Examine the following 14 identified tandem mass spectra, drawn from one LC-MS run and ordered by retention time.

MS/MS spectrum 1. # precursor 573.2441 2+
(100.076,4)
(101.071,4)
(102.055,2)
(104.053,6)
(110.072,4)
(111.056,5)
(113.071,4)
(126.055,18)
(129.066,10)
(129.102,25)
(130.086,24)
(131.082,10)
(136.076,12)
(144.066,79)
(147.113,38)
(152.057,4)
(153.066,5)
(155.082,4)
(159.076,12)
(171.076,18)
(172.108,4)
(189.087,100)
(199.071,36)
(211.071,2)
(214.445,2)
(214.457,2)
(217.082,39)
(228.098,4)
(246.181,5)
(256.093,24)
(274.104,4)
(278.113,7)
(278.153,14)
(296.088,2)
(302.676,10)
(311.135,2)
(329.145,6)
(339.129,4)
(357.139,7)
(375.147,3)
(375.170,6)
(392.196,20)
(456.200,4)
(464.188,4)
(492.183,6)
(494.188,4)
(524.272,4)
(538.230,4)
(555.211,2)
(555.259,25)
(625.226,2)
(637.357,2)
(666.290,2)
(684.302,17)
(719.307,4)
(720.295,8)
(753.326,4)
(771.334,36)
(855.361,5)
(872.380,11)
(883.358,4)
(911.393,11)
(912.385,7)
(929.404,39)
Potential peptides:
1. DTGTSEYNMK (0.99)
Peaks accounted for: 189.087 [a2], 929.404 [y8], 217.082 [b2], 147.113 [y1], 771.334 [y6], 199.071 [b2-H2O], 555.259 [y4], 129.102 [y1-H2O], 256.093 [b3-H2O], 130.086 [y1-NH3], 392.196 [y3], 684.302 [y5], 278.153 [y2], 159.076 [internal-TG], 136.076 [immonium Y], 872.380 [y7], 911.393 [y8-H2O], 131.082 [internal-TG-CO], 278.113 [internal-YN], 357.139 [b4-H2O], 912.385 [y8-NH3], 375.170 [y3-NH3], 104.053 [immonium M], 855.361 [y7-NH3], 494.188 [internal-SEYN], 538.230 [y4-NH3], 274.104 [b3], 753.326 [y6-H2O], 456.200 [y8-H2O++], 375.147 [b4], 102.055 [immonium E], 666.290 [y5-H2O]

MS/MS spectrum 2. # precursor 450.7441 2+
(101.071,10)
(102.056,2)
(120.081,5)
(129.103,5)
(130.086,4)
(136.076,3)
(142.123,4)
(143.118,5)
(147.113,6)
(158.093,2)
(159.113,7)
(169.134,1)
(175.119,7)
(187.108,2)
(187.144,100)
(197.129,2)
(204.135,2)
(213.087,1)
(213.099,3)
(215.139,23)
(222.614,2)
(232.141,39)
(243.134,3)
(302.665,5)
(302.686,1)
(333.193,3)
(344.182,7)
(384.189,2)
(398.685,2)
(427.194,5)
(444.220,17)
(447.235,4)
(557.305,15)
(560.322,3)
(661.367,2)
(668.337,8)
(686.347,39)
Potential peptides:
1. TIELPDGR (0.95)
Peaks accounted for: 187.144 [a2], 232.141 [y2], 686.347 [y6], 215.139 [b2], 444.220 [y4], 557.305 [y5], 668.337 [y6-H2O], 175.119 [y1], 344.182 [b3], 427.194 [y4-NH3], 243.134 [internal-IE], 158.093 [y1-NH3], 222.614 [y4++], 197.129 [b2-H2O], 102.056 [immonium E], 213.087 [internal-PD]

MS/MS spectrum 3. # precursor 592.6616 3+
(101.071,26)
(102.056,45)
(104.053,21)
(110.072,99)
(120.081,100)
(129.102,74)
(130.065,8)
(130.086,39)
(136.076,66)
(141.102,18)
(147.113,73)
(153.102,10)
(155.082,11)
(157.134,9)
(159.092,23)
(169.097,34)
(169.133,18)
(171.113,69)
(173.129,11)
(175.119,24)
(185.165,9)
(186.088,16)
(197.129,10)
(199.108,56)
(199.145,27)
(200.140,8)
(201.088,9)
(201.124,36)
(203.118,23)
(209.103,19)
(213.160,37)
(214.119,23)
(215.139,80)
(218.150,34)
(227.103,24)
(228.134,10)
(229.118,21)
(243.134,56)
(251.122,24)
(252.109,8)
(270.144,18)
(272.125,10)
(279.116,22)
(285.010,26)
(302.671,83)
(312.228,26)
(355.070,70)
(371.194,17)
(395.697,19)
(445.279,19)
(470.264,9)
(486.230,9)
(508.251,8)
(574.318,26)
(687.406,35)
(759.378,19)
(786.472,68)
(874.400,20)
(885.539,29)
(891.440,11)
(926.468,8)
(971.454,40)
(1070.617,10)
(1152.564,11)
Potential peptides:
1. TPAEAVHNAVVLEQVAK (0.99)
Peaks accounted for: 110.072 [immonium H], 129.102 [y1-H2O], 147.113 [y1], 171.113 [a2], 786.472 [y7], 199.108 [b2], 102.056 [immonium E], 130.086 [y1-NH3], 201.124 [y2-NH3], 687.406 [y6], 218.150 [y2], 885.539 [y8], 574.318 [y5], 101.071 [immonium Q], 312.228 [internal-VVL], 874.400 [b9-NH3], 445.279 [y4], 270.144 [b3], 371.194 [internal-LEQ], 891.440 [b9], 1070.617 [y10], 272.125 [internal-AEA], 470.264 [internal-VLEQ], 200.140 [y2-H2O]

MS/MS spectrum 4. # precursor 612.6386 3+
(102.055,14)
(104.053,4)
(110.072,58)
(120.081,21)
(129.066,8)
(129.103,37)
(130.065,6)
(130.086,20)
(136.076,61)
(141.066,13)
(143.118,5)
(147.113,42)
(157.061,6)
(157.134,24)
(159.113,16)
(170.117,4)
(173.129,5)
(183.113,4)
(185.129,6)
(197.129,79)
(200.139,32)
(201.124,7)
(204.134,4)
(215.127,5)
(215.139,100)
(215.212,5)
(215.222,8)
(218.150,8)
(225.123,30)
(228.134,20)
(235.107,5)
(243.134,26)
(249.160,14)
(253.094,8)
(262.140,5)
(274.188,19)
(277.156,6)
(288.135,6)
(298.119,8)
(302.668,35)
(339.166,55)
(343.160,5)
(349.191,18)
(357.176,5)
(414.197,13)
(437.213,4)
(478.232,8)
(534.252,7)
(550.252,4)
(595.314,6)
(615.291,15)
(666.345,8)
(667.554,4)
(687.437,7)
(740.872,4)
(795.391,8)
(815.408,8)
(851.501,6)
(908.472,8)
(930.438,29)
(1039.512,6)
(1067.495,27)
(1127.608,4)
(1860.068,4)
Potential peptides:
1. ELNLDAIHDTVHEMAK (0.99)
Peaks accounted for: 215.139 [a2], 110.072 [immonium H], 339.166 [b3-H2O], 147.113 [y1], 129.103 [y1-H2O], 200.139 [y2-H2O], 225.123 [b2-H2O], 930.438 [y8], 1067.495 [y9], 243.134 [b2], 157.134 [internal-AI-CO], 130.086 [y1-NH3], 228.134 [internal-LN], 349.191 [y3], 615.291 [y5], 102.055 [a1], 414.197 [internal-NLDA], 218.150 [y2], 815.408 [y7], 253.094 [internal-HD], 478.232 [y4], 534.252 [y9++], 201.124 [y2-NH3], 185.129 [internal-AI], 343.160 [internal-NLD], 357.176 [b3], 437.213 [internal-DAIH], 104.053 [immonium M]

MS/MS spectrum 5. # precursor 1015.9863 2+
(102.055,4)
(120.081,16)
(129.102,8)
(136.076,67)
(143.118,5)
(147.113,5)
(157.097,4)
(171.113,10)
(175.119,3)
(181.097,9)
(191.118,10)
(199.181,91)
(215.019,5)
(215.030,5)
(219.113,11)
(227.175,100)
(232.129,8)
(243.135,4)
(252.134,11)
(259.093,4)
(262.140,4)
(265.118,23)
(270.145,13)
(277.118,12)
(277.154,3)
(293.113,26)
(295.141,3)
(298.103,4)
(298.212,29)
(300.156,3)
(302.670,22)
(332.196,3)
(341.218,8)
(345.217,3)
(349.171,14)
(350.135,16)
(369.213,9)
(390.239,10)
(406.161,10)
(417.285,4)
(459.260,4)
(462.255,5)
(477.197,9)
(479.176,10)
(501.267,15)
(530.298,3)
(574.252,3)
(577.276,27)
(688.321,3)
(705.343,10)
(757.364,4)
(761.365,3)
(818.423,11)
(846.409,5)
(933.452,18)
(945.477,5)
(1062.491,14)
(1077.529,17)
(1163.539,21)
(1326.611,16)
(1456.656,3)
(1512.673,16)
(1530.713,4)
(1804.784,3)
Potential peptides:
1. LIYEGEYTEDIQDLSDK (0.90)
Peaks accounted for: 227.175 [b2], 199.181 [a2], 136.076 [immonium Y], 293.113 [internal-YE], 265.118 [internal-YT], 1163.539 [y10], 933.452 [y8], 1326.611 [b11], 350.135 [internal-YEG], 1512.673 [y13], 501.267 [b4-H2O], 349.171 [y3], 1062.491 [y9], 818.423 [y7], 479.176 [internal-YEGE], 705.343 [b6], 390.239 [b3], 129.102 [y1-H2O], 462.255 [y4], 147.113 [y1], 262.140 [y2], 102.055 [immonium E], 1804.784 [y15], 688.321 [y6-NH3], 277.154 [internal-IY]

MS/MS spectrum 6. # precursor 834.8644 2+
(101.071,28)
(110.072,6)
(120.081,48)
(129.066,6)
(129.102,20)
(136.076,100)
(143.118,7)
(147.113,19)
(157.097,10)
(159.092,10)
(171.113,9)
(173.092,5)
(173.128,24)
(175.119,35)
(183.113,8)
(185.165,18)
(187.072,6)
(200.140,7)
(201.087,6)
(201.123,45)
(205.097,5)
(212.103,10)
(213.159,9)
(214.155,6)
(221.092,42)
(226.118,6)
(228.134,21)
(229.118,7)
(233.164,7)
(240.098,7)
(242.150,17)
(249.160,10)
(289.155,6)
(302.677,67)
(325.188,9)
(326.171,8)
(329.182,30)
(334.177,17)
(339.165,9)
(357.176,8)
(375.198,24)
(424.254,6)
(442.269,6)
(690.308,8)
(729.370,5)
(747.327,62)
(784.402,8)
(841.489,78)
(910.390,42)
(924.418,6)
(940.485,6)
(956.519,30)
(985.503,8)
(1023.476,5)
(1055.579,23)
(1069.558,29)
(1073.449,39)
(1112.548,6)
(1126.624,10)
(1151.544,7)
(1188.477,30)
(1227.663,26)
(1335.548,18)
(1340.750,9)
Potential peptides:
1. YGLFDYYGAEDAER (0.99)
Peaks accounted for: 136.076 [immonium Y], 747.327 [y7], 120.081 [immonium F], 221.092 [b2], 910.390 [y8], 1073.449 [y9], 175.119 [y1], 1188.477 [y10], 375.198 [y3], 1335.548 [y11], 334.177 [b3], 690.308 [y6]

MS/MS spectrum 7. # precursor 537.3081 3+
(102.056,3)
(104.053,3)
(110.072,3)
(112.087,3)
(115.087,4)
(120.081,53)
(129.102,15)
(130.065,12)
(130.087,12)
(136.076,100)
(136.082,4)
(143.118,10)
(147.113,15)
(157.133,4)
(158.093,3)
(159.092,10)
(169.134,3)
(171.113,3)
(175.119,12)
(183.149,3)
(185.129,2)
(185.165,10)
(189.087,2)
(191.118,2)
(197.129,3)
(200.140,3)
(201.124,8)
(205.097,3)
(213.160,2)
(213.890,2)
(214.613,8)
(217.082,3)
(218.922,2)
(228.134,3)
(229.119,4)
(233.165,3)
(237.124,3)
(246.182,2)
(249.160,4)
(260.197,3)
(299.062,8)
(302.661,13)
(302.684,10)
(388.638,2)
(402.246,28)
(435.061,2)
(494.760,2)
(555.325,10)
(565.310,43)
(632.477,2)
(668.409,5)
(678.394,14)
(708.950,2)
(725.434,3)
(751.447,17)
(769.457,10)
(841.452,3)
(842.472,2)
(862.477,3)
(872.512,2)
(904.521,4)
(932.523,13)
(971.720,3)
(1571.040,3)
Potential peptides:
1. RVEIGLTYIYGIGR (0.99)
Peaks accounted for: 136.076 [immonium Y], 120.081 [b2-NH3++], 565.310 [y5], 402.246 [y4], 751.447 [b7-H2O], 678.394 [y6], 932.523 [b8], 175.119 [y1], 143.118 [internal-IG-CO], 555.325 [b5], 769.457 [b7], 201.124 [internal-VE-CO], 668.409 [b6], 229.119 [internal-VE], 904.521 [a8], 841.452 [y7], 158.093 [y1-NH3], 171.113 [internal-IG], 102.056 [immonium E], 112.087 [immonium R-NH3], 228.134 [internal-GIG]

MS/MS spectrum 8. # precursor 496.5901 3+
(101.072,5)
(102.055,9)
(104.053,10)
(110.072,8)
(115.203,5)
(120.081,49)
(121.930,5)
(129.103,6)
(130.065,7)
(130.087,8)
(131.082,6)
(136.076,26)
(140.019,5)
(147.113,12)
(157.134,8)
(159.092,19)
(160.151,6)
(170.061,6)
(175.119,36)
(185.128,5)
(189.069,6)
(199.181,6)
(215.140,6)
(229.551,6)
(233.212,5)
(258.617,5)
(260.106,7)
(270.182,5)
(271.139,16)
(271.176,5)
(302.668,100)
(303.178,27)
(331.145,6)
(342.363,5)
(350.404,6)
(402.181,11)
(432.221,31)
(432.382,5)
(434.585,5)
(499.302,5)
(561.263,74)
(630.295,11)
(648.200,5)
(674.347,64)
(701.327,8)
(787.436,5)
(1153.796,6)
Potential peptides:
1. MGAAAIDALLEEQR (0.99)
Peaks accounted for: 561.263 [y4], 674.347 [y5], 175.119 [y1], 432.221 [y3], 303.178 [y2], 271.139 [internal-GAAA], 402.181 [b5], 630.295 [b7], 104.053 [immonium M], 102.055 [immonium E], 157.134 [internal-AI-CO], 701.327 [b8], 260.106 [b3], 331.145 [b4], 189.069 [b2], 185.128 [internal-AI], 101.072 [immonium Q], 787.436 [y6]

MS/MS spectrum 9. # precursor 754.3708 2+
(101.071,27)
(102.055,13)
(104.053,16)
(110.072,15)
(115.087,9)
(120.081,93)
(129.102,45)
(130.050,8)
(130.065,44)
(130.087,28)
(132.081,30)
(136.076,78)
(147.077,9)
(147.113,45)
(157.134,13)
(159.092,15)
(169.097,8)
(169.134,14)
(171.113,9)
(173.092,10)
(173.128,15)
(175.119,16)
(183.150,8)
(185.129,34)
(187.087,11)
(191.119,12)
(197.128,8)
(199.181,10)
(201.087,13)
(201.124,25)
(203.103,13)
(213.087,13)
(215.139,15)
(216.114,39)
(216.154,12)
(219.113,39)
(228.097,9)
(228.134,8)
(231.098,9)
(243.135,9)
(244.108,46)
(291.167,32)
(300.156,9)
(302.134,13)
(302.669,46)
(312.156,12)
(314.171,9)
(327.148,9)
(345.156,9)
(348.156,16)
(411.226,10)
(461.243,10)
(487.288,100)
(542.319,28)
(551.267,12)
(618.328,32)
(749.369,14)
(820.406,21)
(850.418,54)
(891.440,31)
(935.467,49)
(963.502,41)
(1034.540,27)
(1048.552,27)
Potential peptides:
1. GWTEALTMMPVGSK (0.99)
Peaks accounted for: 487.288 [y5], 850.418 [y8], 244.108 [b2], 129.102 [y1-H2O], 147.113 [y1], 963.502 [y9], 216.114 [a2], 618.328 [y6], 291.167 [y3], 130.087 [y1-NH3], 1034.540 [y10], 104.053 [immonium M], 159.092 [immonium W], 749.369 [y7], 302.134 [internal-TEA], 102.055 [immonium E], 327.148 [b3-H2O], 314.171 [internal-EAL], 345.156 [b3]

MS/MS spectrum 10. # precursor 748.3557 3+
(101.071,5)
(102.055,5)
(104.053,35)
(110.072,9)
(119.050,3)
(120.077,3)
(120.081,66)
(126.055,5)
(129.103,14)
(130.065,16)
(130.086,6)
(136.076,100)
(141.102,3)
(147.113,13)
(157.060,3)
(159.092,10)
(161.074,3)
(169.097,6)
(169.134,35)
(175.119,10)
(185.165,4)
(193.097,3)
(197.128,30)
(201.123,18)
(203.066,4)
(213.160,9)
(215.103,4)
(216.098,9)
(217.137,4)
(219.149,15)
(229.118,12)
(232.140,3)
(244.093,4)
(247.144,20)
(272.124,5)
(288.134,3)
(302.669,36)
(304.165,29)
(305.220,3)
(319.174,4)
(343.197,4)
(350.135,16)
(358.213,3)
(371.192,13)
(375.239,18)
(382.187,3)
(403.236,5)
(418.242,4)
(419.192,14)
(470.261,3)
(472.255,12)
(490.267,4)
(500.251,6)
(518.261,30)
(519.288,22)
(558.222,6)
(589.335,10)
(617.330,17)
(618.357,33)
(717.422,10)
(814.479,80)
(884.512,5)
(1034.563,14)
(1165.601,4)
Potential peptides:
1. EVMDTWTSQMGYPVVTVSGR (0.99)
Peaks accounted for: 136.076 [immonium Y], 814.479 [y8], 104.053 [immonium M], 169.134 [internal-PV-CO], 618.357 [y6], 197.128 [internal-PV], 519.288 [y5], 201.123 [a2], 1034.563 [y10], 229.118 [b2], 159.092 [immonium W], 717.422 [y7], 175.119 [y1], 216.098 [internal-SQ], 558.222 [b5-H2O], 101.071 [immonium Q], 102.055 [a1], 1165.601 [y11], 319.174 [y3], 418.242 [y4], 232.140 [y2], 288.134 [internal-TW]

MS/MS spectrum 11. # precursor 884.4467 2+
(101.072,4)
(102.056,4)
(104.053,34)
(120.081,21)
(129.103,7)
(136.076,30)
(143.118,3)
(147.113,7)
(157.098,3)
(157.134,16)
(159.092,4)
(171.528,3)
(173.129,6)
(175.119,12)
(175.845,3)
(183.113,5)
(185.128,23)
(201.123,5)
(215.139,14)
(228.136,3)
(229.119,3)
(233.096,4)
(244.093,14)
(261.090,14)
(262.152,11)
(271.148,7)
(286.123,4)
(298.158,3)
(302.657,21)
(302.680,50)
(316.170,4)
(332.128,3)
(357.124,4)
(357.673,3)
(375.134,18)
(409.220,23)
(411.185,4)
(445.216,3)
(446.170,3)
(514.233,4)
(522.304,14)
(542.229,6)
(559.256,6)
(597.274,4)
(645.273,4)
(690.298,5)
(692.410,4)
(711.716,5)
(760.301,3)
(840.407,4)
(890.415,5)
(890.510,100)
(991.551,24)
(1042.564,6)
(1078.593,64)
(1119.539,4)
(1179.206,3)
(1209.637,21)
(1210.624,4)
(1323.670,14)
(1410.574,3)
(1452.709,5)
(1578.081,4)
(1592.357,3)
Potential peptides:
1. LAMENMSTPTGLIFSR (0.99)
Peaks accounted for: 890.510 [y8], 1078.593 [y10], 104.053 [immonium M], 991.551 [y9], 409.220 [y3], 185.128 [b2], 120.081 [immonium F], 1209.637 [y11], 375.134 [internal-MEN], 157.134 [a2], 244.093 [internal-EN], 1323.670 [y12], 261.090 [internal-ME], 522.304 [y4], 175.119 [y1], 262.152 [y2], 542.229 [b5-NH3], 559.256 [b5], 690.298 [b6], 1452.709 [y13], 316.170 [b3], 692.410 [y6], 357.124 [internal-MEN-H2O], 233.096 [internal-ME-CO], 102.056 [immonium E], 445.216 [b4], 298.158 [b3-H2O], 446.170 [internal-AMEN], 332.128 [internal-AME], 760.301 [b7-NH3]

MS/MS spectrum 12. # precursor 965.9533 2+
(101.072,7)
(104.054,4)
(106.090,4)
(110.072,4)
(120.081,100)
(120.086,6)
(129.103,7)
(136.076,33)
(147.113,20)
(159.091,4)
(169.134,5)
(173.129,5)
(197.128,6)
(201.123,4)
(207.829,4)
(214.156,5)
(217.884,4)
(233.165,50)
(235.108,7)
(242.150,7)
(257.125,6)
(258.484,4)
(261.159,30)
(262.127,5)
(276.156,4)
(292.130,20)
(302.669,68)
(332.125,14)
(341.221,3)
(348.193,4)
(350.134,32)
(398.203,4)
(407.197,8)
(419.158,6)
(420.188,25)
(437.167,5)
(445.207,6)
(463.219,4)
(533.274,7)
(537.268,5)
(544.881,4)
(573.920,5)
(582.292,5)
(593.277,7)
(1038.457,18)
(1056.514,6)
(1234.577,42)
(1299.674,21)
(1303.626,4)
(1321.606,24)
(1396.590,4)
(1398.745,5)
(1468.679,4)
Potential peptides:
1. LFSDFSPVSTEQWMEK (0.99)
Peaks accounted for: 120.081 [immonium F], 233.165 [a2], 1234.577 [y10], 350.134 [internal-FSD], 261.159 [b2], 1321.606 [y11], 147.113 [y1], 1038.457 [y8], 332.125 [internal-FSD-H2O], 407.197 [y3], 593.277 [y4], 235.108 [internal-FS], 101.072 [immonium Q], 129.103 [y1-H2O], 445.207 [b4-H2O], 197.128 [internal-PV], 169.134 [internal-PV-CO], 437.167 [internal-SDFS], 104.054 [immonium M], 159.091 [immonium W], 1468.679 [y12], 348.193 [b3], 463.219 [b4], 276.156 [y2]

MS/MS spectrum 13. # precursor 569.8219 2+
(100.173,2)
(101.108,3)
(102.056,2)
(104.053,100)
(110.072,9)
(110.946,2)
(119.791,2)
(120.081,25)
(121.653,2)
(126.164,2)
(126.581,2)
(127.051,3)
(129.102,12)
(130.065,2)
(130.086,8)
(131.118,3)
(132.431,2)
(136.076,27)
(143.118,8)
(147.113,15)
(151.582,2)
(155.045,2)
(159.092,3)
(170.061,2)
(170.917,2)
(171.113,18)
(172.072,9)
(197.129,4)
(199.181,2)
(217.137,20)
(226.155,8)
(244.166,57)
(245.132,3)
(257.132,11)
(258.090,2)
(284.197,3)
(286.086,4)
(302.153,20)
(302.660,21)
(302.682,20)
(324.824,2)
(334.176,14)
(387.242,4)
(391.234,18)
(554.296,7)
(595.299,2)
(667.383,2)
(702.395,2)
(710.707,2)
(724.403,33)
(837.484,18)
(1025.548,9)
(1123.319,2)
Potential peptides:
1. LGMLGIYFPK (0.99)
Peaks accounted for: 104.053 [immonium M], 244.166 [y2], 724.403 [y6], 136.076 [immonium Y], 120.081 [immonium F], 302.153 [b3], 217.137 [internal-ML-CO], 837.484 [y7], 391.234 [y3], 171.113 [b2], 147.113 [y1], 334.176 [internal-GIY], 129.102 [y1-H2O], 1025.548 [y9], 226.155 [y2-H2O], 143.118 [a2], 130.086 [y1-NH3], 554.296 [y4], 245.132 [internal-ML], 284.197 [internal-LGI], 101.108 [immonium K], 667.383 [y5]

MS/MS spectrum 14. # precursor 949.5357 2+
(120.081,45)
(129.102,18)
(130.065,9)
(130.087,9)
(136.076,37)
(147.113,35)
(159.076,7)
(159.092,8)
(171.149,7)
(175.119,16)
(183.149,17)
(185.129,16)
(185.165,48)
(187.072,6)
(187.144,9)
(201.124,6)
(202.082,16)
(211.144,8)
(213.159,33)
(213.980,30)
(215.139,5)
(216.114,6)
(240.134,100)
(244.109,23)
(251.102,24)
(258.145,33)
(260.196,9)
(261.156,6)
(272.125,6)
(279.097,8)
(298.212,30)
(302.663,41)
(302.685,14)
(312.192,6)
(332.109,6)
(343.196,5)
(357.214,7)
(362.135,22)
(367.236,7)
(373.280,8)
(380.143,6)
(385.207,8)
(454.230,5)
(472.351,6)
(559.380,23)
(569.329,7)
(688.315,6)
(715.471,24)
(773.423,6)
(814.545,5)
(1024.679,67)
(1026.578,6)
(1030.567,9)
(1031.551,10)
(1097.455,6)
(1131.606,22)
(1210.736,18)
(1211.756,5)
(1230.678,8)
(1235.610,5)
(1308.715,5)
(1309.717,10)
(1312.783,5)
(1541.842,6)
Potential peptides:
1. GTVVDDTGEPLVGVSVILK (0.90)
Peaks accounted for: 240.134 [b3-H2O], 1024.679 [y10], 147.113 [y1], 258.145 [b3], 715.471 [y7], 559.380 [y5], 129.102 [y1-H2O], 1210.736 [y12], 260.196 [y2], 130.087 [y1-NH3], 373.280 [y3], 357.214 [b4], 367.236 [internal-PLVG], 159.076 [b2], 332.109 [internal-DDT], 1541.842 [y15], 472.351 [y4], 688.315 [b7], 454.230 [b5-H2O], 814.545 [y8], 343.196 [internal-VGVS]

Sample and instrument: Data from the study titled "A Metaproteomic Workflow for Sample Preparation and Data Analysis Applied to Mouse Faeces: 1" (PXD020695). The sample: organism: mouse gut metagenome; material: faeces. The digest was prepared with trypsin. Instrument and fragmentation method: Q Exactive HF, HCD.